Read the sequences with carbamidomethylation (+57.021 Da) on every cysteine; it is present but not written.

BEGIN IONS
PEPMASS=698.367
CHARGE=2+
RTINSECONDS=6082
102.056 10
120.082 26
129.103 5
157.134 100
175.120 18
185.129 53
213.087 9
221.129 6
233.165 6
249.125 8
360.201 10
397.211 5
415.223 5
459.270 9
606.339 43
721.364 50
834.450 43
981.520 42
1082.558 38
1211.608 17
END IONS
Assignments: [(175.120, "y1 +R"), (360.201, "y3 +NA"), (459.270, "y4 +V"), (606.339, "y5 +F"), (721.364, "y6 +D"), (834.450, "y7 +L"), (981.520, "y8 +F"), (1082.558, "y9 +T"), (1211.608, "y10 +E"), (185.129, "b2 +AL"), (415.223, "b4 +ET"), (397.211, "b4-H2O"), (157.134, "a2"), (221.129, "internal TF-CO"), (249.125, "internal TF"), (102.056, "imm(E)"), (120.082, "imm(F)")]
Hits:
1. ALETFLDFVNAR | almost certain
Modifications: none
Formula: C64H98N16O19
Share of listed intensity explained: 96%
Backbone bonds with an ion: 9 of 11
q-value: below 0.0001

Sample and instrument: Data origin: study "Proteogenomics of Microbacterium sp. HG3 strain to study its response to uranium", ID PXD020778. The sample was taken from Microbacterium sp. The sample: strain: HG3. Digestion of the proteins employed trypsin. The peptides were measured on Q Exactive HF.